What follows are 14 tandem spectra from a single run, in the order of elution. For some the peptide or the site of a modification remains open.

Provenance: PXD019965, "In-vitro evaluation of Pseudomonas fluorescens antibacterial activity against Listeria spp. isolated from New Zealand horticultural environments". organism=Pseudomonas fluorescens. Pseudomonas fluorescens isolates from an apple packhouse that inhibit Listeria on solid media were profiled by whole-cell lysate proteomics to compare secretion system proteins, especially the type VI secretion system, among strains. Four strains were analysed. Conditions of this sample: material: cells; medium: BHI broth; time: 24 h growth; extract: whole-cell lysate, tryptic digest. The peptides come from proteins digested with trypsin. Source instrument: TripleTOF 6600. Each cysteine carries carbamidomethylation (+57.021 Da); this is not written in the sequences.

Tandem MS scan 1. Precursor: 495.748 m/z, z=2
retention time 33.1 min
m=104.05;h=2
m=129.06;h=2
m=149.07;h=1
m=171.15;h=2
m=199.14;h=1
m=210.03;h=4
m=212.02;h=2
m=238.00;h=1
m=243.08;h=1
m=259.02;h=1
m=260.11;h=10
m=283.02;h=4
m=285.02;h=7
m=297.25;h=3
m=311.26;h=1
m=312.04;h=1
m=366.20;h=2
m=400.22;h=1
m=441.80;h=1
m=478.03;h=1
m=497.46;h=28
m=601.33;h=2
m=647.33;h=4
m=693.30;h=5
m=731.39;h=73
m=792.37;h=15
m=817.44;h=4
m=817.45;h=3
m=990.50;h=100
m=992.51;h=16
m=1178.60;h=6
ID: MQPTAIDSK (confidence 60%)
Fragment matches:
| m/z | ion |
|---|---|
| 731.39 | y7+ |
| 366.20 | y7++ |
| 260.11 | b2+ |
| 243.08 | b2-NH3+ |
| 990.50 | precursor+ |
| 104.05 | immonium M |

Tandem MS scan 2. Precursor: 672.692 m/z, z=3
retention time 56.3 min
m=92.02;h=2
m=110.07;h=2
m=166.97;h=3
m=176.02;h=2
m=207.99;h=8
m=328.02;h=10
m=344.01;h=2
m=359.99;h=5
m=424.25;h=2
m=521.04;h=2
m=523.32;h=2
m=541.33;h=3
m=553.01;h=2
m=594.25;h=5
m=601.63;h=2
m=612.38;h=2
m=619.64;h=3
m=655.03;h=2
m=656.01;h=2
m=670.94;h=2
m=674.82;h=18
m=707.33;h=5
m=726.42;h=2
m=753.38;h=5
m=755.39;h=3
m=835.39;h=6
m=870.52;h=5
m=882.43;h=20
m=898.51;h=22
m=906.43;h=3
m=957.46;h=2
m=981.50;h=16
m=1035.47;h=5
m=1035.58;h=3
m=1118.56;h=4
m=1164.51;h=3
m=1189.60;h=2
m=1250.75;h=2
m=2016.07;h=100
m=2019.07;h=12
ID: ARGITINTAHVEYNSTIR (confidence 90%)
Fragment matches:
| m/z | ion |
|---|---|
| 753.38 | y6+ |
| 882.43 | y7+ |
| 981.50 | y8+ |
| 1118.56 | y9+ |
| 1189.60 | y10+ |
| 612.38 | b6+ |
| 726.42 | b7+ |
| 898.51 | b9+ |
| 1035.58 | b10+ |
| 110.07 | immonium H |

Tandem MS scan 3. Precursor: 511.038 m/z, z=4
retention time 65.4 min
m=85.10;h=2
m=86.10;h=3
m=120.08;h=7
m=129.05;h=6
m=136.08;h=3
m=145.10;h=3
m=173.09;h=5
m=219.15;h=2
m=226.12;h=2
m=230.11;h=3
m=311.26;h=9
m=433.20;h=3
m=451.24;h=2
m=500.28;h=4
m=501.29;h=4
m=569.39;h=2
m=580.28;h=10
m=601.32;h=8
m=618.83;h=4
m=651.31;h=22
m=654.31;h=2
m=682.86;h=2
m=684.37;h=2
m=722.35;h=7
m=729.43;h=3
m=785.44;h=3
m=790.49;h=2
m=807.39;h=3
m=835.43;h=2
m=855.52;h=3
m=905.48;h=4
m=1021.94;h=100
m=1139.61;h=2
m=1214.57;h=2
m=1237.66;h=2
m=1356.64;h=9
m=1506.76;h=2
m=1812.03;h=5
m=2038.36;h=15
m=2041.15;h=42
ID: TQVTVKQLADEVKTPVER (confidence 60%)
Fragment matches:
| m/z | ion |
|---|---|
| 500.28 | y4+ |
| 601.32 | y5+ |
| 729.43 | y6+ |
| 1812.03 | y16+ |
| 230.11 | b2+ |
| 684.37 | y12-NH3++ |
| 86.10 | immonium L/I |

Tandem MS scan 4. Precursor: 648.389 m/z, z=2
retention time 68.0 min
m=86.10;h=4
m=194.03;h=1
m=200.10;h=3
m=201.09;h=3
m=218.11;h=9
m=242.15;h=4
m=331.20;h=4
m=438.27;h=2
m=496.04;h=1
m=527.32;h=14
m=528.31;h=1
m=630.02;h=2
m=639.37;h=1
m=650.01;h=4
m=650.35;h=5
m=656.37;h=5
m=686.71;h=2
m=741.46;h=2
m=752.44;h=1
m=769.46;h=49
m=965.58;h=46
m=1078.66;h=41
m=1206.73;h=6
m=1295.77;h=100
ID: KIAASANIPVIQA (confidence 90%)
Fragment matches:
| m/z | ion |
|---|---|
| 218.11 | y2+ |
| 331.20 | y3+ |
| 527.32 | y5+ |
| 656.37 | b7+ |
| 769.46 | b8+ |
| 965.58 | b10+ |
| 1078.66 | b11+ |
| 1206.73 | b12+ |
| 200.10 | y2-H2O+ |
| 201.09 | y2-NH3+ |
| 752.44 | b8-NH3+ |
| 741.46 | a8+ |
| 1295.77 | precursor+ |
| 242.15 | IQ internal |
| 438.27 | PVIQ internal |
| 86.10 | immonium L/I |

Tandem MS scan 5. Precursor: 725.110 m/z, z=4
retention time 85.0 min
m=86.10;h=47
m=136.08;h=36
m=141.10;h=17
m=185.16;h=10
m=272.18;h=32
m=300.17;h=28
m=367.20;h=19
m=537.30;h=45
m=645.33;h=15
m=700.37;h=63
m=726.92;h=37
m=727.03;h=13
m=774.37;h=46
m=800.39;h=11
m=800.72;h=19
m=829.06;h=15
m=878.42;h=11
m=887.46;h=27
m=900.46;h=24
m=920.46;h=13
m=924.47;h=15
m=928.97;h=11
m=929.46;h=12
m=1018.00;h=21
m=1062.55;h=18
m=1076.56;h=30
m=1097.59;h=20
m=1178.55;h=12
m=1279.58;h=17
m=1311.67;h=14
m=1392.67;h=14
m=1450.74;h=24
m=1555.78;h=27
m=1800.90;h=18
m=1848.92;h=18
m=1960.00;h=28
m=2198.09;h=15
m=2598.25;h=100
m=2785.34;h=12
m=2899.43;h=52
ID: LWLSPPTKMDAHQLTEEGYYGIYGK (confidence 80%)
Fragment matches:
| m/z | ion |
|---|---|
| 367.20 | y3+ |
| 537.30 | y5+ |
| 700.37 | y6+ |
| 920.46 | y8+ |
| 1178.55 | y10+ |
| 1279.58 | y11+ |
| 1392.67 | y12+ |
| 829.06 | y22+++ |
| 2598.25 | y23+ |
| 300.17 | b2+ |
| 1848.92 | b16+ |
| 1018.00 | b18++ |
| 2198.09 | b19+ |
| 272.18 | a2+ |
| 86.10 | immonium L/I |
| 136.08 | immonium Y |

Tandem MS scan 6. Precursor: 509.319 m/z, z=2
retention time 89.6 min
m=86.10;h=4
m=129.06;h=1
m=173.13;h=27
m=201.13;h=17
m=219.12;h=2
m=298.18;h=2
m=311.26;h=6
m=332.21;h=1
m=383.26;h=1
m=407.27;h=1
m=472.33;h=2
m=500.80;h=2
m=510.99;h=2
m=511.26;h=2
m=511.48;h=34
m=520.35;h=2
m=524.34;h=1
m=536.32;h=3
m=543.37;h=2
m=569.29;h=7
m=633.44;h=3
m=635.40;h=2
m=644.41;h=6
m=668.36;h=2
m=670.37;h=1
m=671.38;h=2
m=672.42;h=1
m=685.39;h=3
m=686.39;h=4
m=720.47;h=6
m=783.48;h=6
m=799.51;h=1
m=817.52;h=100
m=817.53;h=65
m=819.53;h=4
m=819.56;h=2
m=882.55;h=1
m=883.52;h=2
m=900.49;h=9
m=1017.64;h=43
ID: SIPSLILFK (confidence 99%)
Fragment matches:
| m/z | ion |
|---|---|
| 407.27 | y3+ |
| 520.35 | y4+ |
| 633.44 | y5+ |
| 720.47 | y6+ |
| 817.52 | y7+ |
| 201.13 | b2+ |
| 298.18 | b3+ |
| 799.51 | y7-H2O+ |
| 173.13 | a2+ |
| 500.80 | precursor-NH3++ |
| 1017.64 | precursor+ |
| 86.10 | immonium L/I |

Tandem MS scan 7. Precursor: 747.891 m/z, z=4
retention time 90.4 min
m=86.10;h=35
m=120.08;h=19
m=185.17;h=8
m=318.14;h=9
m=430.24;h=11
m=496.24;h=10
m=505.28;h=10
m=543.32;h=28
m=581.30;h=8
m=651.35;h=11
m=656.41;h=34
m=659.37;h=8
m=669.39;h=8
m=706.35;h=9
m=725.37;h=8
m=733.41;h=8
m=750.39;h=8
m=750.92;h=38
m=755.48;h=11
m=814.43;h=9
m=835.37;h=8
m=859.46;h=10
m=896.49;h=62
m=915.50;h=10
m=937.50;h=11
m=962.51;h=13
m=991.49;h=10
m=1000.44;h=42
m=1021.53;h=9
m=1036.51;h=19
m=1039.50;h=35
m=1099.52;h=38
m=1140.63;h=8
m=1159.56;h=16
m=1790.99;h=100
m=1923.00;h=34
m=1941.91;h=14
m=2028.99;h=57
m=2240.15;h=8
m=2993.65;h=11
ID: YFEEGGIGFVVPDNPKVQQEVLITPGR (confidence 90%)
Fragment matches:
| m/z | ion |
|---|---|
| 430.24 | y4+ |
| 543.32 | y5+ |
| 656.41 | y6+ |
| 755.48 | y7+ |
| 1140.63 | y10+ |
| 1790.99 | y16+ |
| 1000.44 | b9+ |
| 1099.52 | b10+ |
| 835.37 | b8-H2O+ |
| 651.35 | PDNPKV internal |
| 86.10 | immonium L/I |
| 120.08 | immonium F |

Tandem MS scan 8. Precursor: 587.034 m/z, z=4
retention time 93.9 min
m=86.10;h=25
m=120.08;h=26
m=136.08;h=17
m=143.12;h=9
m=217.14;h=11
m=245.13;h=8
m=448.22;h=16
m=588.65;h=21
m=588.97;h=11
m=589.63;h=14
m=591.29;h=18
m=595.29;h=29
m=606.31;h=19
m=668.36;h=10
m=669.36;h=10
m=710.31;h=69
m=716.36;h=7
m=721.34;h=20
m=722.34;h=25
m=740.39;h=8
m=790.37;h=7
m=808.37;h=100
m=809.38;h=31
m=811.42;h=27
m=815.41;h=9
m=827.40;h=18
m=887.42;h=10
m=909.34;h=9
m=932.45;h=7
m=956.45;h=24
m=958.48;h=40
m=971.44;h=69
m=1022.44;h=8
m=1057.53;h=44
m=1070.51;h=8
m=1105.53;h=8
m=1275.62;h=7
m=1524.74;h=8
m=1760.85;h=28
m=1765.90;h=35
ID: AVVAHYADMVFAVYSDAESTAK (confidence 90%)
Fragment matches:
| m/z | ion |
|---|---|
| 606.31 | y6+ |
| 721.34 | y7+ |
| 808.37 | y8+ |
| 971.44 | y9+ |
| 1070.51 | y10+ |
| 827.40 | b8+ |
| 1057.53 | b10+ |
| 1275.62 | b12+ |
| 790.37 | y8-H2O+ |
| 143.12 | a2+ |
| 120.08 | immonium F |
| 136.08 | immonium Y |
| 809.38 | y8+ isotope |

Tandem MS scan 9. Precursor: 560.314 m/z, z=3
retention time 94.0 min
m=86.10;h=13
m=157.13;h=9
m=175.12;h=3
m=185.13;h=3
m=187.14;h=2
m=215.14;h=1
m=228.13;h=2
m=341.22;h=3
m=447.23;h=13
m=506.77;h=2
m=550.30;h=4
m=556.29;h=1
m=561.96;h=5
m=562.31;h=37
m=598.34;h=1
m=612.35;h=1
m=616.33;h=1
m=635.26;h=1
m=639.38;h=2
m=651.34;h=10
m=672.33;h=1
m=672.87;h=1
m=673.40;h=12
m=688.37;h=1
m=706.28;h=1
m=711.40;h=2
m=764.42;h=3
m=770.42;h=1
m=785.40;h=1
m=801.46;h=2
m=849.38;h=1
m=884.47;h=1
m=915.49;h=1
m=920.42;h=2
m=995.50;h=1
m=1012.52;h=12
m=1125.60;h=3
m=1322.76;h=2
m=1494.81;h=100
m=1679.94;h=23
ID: AIGDVLRDQLFYLR (confidence 90%)
Fragment matches:
| m/z | ion |
|---|---|
| 175.12 | y1+ |
| 598.34 | y4+ |
| 612.35 | y9++ |
| 1322.76 | y10+ |
| 1494.81 | y12+ |
| 185.13 | b2+ |
| 157.13 | a2+ |
| 86.10 | immonium L/I |

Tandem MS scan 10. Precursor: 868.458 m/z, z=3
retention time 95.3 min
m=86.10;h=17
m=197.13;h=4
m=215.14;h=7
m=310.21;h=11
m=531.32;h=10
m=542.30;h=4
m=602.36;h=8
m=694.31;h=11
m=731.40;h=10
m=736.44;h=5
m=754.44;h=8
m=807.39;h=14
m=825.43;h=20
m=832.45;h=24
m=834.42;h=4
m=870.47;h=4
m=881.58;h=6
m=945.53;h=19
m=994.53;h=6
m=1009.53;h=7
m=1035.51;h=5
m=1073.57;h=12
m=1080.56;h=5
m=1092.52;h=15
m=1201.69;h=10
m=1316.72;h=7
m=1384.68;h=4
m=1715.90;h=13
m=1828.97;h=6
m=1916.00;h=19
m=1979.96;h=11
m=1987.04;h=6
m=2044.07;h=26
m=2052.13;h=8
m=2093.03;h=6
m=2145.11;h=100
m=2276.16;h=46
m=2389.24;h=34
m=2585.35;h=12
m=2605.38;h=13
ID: ITLMTGASLGNDLDKQLTEAGVLSR (confidence 99%)
Fragment matches:
| m/z | ion |
|---|---|
| 531.32 | y5+ |
| 602.36 | y6+ |
| 731.40 | y7+ |
| 832.45 | y8+ |
| 945.53 | y9+ |
| 1201.69 | y11+ |
| 1316.72 | y12+ |
| 1715.90 | y16+ |
| 1828.97 | y17+ |
| 1916.00 | y18+ |
| 1987.04 | y19+ |
| 2044.07 | y20+ |
| 2145.11 | y21+ |
| 2276.16 | y22+ |
| 2389.24 | y23+ |
| 215.14 | b2+ |
| 197.13 | b2-H2O+ |
| 310.21 | b3-H2O+ |
| 542.30 | b5-H2O+ |
| 870.47 | b9-H2O+ |
| 1384.68 | b14-H2O+ |
| 86.10 | immonium L/I |

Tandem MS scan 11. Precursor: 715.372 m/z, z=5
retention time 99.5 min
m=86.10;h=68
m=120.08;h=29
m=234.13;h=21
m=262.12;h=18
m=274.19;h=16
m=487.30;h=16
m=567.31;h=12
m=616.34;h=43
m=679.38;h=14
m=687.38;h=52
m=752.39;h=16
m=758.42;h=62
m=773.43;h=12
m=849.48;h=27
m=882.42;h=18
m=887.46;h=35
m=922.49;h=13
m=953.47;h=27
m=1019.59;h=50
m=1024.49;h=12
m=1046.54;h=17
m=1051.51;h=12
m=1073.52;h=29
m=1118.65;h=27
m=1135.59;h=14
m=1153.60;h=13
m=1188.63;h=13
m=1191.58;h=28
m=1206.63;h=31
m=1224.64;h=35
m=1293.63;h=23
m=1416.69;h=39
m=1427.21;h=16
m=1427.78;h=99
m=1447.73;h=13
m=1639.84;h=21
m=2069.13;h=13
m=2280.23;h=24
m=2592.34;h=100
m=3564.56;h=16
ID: LKGQGSFFGEQNPNPELLIVDHIEHGPLPFSR (confidence 60%)
Fragment matches:
| m/z | ion |
|---|---|
| 773.43 | y7+ |
| 752.39 | y13++ |
| 2069.13 | y18+ |
| 2280.23 | y20+ |
| 922.49 | b9+ |
| 1051.51 | b10+ |
| 1293.63 | b12+ |
| 1135.59 | y10-NH3+ |
| 1188.63 | y21-H2O++ |
| 86.10 | immonium L/I |
| 120.08 | immonium F |

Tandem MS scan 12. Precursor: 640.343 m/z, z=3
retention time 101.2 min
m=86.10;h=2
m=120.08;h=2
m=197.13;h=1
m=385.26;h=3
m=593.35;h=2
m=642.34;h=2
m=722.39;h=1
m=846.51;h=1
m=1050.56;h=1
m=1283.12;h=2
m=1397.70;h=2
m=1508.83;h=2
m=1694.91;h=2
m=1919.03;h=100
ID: (pyro)-QLGEELLRQFEAHPLR (confidence 90%)
Fragment matches:
| m/z | ion |
|---|---|
| 385.26 | y3+ |
| 593.35 | y5+ |
| 722.39 | y6+ |
| 1508.83 | y12+ |
| 1694.91 | y14+ |
| 1050.56 | b9+ |
| 1397.70 | b12+ |
| 197.13 | a2+ |
| 86.10 | immonium L/I |
| 120.08 | immonium F |

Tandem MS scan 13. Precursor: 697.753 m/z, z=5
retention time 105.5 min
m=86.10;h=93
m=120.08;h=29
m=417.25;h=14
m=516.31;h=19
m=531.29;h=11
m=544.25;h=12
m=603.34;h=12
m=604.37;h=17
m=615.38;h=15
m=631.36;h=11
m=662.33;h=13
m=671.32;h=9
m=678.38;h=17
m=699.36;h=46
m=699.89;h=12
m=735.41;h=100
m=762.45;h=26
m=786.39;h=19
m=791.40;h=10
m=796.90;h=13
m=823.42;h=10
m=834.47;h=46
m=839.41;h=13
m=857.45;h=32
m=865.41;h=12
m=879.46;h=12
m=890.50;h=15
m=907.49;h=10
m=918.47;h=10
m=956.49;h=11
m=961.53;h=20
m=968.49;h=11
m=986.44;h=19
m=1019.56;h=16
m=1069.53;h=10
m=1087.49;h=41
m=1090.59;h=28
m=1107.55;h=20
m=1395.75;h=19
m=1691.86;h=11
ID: TPGHPEFGYTPGVETTTGPLGQGLANAVGFALAEK (confidence 60%)
Fragment matches:
| m/z | ion |
|---|---|
| 678.38 | y6+ |
| 735.41 | y7+ |
| 834.47 | y8+ |
| 1019.56 | y10+ |
| 1090.59 | y11+ |
| 907.49 | y19++ |
| 986.44 | b9+ |
| 1087.49 | b10+ |
| 544.25 | b10++ |
| 86.10 | immonium L/I |
| 120.08 | immonium F |

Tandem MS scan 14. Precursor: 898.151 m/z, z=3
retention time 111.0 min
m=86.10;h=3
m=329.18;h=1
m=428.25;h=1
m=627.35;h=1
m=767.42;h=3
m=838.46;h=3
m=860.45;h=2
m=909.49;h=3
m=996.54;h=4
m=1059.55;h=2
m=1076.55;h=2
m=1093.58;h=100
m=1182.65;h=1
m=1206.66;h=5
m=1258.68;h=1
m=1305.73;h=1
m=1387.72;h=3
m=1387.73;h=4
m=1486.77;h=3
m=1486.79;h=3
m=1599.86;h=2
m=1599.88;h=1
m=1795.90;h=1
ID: NTLVAQLEANGFEVLPSAANFIFAR (confidence 90%)
Fragment matches:
| m/z | ion |
|---|---|
| 767.42 | y6+ |
| 838.46 | y7+ |
| 909.49 | y8+ |
| 996.54 | y9+ |
| 1093.58 | y10+ |
| 1206.66 | y11+ |
| 1305.73 | y12+ |
| 329.18 | b3+ |
| 428.25 | b4+ |
| 627.35 | b6+ |
| 1486.77 | b14+ |
| 1599.86 | b15+ |
| 1076.55 | y10-NH3+ |
| 86.10 | immonium L/I |